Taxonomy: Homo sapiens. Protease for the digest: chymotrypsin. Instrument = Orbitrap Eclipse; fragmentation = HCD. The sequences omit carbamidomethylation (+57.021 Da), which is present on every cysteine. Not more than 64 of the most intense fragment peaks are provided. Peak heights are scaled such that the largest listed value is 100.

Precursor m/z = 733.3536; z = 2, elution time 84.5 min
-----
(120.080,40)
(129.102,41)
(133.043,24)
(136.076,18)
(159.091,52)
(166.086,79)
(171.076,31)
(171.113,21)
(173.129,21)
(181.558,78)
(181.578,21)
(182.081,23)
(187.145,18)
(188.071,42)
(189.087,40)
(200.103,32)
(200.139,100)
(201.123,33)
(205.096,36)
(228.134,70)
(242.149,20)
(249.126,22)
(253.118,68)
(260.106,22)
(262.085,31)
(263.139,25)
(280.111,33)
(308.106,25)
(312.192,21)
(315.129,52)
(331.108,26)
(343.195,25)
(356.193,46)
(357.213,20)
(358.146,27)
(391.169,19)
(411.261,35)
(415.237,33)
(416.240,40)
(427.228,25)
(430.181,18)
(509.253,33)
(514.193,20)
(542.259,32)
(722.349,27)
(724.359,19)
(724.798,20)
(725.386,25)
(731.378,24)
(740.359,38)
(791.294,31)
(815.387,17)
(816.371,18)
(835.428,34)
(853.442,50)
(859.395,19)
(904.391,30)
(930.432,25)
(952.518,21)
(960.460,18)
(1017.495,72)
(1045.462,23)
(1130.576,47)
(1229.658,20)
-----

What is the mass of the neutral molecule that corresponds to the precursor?
Mass (neutral) 1464.693 Da, computed as (m/z − 1.00728) × 2.

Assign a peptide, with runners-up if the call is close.
NIQADPTIVCTSF
How sure: secure, 99%

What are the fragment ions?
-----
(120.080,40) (imm(F))
(129.102,41) (none)
(133.043,24) (imm(C(cam)))
(136.076,18) (none)
(159.091,52) (none)
(166.086,79) (y1)
(171.076,31) (none)
(171.113,21) (none)
(173.129,21) (none)
(181.558,78) (none)
(181.578,21) (none)
(182.081,23) (none)
(187.145,18) (none)
(188.071,42) (none)
(189.087,40) (none)
(200.103,32) (none)
(200.139,100) (a2)
(201.123,33) (none)
(205.096,36) (none)
(228.134,70) (b2)
(242.149,20) (none)
(249.126,22) (none)
(253.118,68) (y2)
(260.106,22) (none)
(262.085,31) (none)
(263.139,25) (none)
(280.111,33) (none)
(308.106,25) (none)
(312.192,21) (int. PTI)
(315.129,52) (int. QAD)
(331.108,26) (none)
(343.195,25) (none)
(356.193,46) (b3)
(357.213,20) (none)
(358.146,27) (none)
(391.169,19) (none)
(411.261,35) (int. PTIV)
(415.237,33) (none)
(416.240,40) (none)
(427.228,25) (b4)
(430.181,18) (none)
(509.253,33) (none)
(514.193,20) (y4)
(542.259,32) (b5)
(722.349,27) (b7-H2O)
(724.359,19) (parent-H2O++)
(724.798,20) (none)
(725.386,25) (none)
(731.378,24) (none)
(740.359,38) (b7)
(791.294,31) (none)
(815.387,17) (none)
(816.371,18) (none)
(835.428,34) (b8-H2O)
(853.442,50) (b8)
(859.395,19) (none)
(904.391,30) (none)
(930.432,25) (none)
(952.518,21) (b9)
(960.460,18) (none)
(1017.495,72) (none)
(1045.462,23) (none)
(1130.576,47) (none)
(1229.658,20) (none)
-----

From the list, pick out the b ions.
b2, b3, b4, b5, b7, b8 and b9.